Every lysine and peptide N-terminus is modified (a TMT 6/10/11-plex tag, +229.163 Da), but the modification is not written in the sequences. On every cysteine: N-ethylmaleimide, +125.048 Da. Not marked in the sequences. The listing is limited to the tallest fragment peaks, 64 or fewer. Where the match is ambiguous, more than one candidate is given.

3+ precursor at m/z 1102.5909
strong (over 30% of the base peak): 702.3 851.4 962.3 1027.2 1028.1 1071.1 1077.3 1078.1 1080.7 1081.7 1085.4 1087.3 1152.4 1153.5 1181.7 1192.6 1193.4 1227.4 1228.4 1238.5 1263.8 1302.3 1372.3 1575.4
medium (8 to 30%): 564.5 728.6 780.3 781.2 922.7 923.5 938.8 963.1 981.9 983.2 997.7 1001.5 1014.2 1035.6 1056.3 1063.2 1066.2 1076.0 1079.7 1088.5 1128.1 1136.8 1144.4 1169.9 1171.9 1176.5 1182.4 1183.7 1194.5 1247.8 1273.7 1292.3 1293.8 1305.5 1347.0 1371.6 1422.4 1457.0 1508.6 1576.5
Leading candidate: EVEDELGPKPQ(+0.98)LEMVTEAATDTSK 0.90
PTMs: deamidation on Q11
Monoisotopic mass: 3304.7205 Da
Bond coverage: 14 of 23
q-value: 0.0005
Measured neutral mass: 3304.751 Da
Peaks accounted for: 702.3 (b4), 728.6 (b9 2+), 780.3 (y5), 851.4 (y6), 962.3 (b13 2+), 983.2 (y23 3+ or b7-H2O), 1001.5 (b7), 1028.1 (b14 2+), 1128.1 (b16 2+), 1152.4 (y9), 1181.7 (y18 2+), 1192.6 (b17 2+), 1228.4 (b18 2+), 1238.5 (y19 2+), 1263.8 (b19 2+), 1293.8 (y20-H2O 2+), 1371.6 (b21 2+), 1422.4 (b22 2+)

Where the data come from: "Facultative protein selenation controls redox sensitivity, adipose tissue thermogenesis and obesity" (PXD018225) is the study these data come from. Source species: Mus musculus. Protease used: trypsin. Spectra from LTQ Orbitrap Velos, fragmentation method CID. Fragments were measured at unit resolution, so match them within 0.5 m/z.